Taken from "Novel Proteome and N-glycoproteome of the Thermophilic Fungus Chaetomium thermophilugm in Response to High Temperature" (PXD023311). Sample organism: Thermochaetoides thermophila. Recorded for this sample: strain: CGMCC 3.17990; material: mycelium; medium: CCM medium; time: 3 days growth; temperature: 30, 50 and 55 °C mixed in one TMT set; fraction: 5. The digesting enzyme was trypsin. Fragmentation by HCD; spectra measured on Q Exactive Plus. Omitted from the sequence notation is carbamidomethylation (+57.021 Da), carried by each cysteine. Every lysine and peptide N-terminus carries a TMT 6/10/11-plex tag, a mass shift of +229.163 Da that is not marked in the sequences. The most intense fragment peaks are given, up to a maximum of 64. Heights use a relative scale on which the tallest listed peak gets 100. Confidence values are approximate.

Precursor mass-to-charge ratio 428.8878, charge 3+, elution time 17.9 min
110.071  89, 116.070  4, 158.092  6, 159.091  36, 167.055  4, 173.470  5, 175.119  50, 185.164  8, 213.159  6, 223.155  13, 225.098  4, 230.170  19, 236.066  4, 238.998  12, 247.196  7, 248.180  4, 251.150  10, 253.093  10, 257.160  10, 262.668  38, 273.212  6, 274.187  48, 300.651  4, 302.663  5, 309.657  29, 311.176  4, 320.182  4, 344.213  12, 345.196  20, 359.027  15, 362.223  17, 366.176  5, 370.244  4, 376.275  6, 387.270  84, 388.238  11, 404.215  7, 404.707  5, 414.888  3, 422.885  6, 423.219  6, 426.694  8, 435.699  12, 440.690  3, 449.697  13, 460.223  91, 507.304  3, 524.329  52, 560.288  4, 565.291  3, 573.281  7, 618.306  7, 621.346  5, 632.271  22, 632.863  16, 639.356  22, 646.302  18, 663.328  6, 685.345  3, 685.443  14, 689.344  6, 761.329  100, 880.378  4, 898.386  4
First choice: DDWDHIVR
Confidence in the match: 99%
PTMs: only the fixed ones
Elemental formula: C54[13C]4H86N15[15N]O17
Backbone bonds with an ion: 7 of 7
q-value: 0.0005
Protein match: Carboxypeptidase (CTHT_0026440, G0S6J5)
Protein's organism: Chaetomium thermophilum
Precursor neutral mass: 1283.642 Da
Fragment matches:
- H immonium, 110.07
- y1-NH3, 158.09
- W immonium, 159.09
- y1, 175.12
- int(IV-CO), 185.16
- int(IV), 213.16
- int(HI-CO), 223.16
- int(DH-CO), 225.10
- cleaved tag, 230.17
- int(HI), 251.15
- int(DH), 253.09
- y2-NH3, 257.16
- y4^2, 262.67
- y2, 274.19
- y5-H2O^2, 311.18
- y5^2, 320.18
- b1, 345.20
- int(DHI), 366.18
- y3-NH3, 370.24
- y3, 387.27
- y6-H2O^2, 404.22
- y6-NH3^2, 404.71
- prec-H2O^3, 422.89
- prec-H2O^3 13C, 423.22
- b5-H2O^2, 440.69
- b5^2, 449.70
- b2, 460.22
- y4-NH3, 507.30
- y4, 524.33
- a3, 618.31
- y5-H2O, 621.35
- y5, 639.36
- b3, 646.30
- b4, 761.33
- b5-H2O, 880.38
- b5, 898.39